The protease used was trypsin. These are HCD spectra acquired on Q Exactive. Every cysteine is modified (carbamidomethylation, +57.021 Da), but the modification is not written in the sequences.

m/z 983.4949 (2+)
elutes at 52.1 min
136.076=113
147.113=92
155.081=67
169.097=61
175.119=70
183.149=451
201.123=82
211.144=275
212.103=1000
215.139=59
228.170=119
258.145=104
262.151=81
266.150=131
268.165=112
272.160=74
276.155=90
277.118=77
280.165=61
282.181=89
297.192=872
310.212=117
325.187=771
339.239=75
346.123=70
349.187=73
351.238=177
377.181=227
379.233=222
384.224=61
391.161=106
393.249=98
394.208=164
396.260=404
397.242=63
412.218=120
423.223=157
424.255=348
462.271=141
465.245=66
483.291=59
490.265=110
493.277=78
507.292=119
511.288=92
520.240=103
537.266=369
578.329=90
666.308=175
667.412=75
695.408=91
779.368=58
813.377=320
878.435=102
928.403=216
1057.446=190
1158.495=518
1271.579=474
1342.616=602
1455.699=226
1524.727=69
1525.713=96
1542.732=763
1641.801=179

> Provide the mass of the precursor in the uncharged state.
1964.975 Da = 2 × (m/z − 1.00728).

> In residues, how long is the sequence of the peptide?
It contains 18 residues.

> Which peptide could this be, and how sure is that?
GGPLVSLALTEDFENFEK
ID confidence: secure, 99%

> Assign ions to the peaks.
147.11 = y1, 155.08 = internal GP, 183.15 = internal PL-CO, 201.12 = internal SL, 211.14 = internal PL, 212.10 = b3, 215.14 = internal LT, 258.15 = y2-H2O, 268.17 = internal GPL, 272.16 = internal SLA, 276.16 = y2, 277.12 = internal FE, 297.19 = a4, 310.21 = internal PLV, 325.19 = b4, 346.12 = internal TED, 391.16 = internal FEN, 396.26 = a5, 397.24 = internal PLVS, 423.22 = y3, 424.26 = b5, 483.29 = a6, 493.28 = b6-H2O, 511.29 = b6, 520.24 = y4-NH3, 537.27 = y4, 666.31 = y5, 667.41 = a8, 695.41 = b8, 813.38 = y6, 928.40 = y7, 1057.45 = y8, 1158.50 = y9, 1271.58 = y10, 1342.62 = y11, 1455.70 = y12, 1524.73 = y13-H2O, 1525.71 = y13-NH3, 1542.73 = y13, 1641.80 = y14

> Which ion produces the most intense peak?
The peak at m/z 212.103 is assigned to b3, which represents the first 3 residues (GGP), charge 1+.

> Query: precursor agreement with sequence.
The m/z should be 983.4938 in theory, so the error is +1.1 ppm.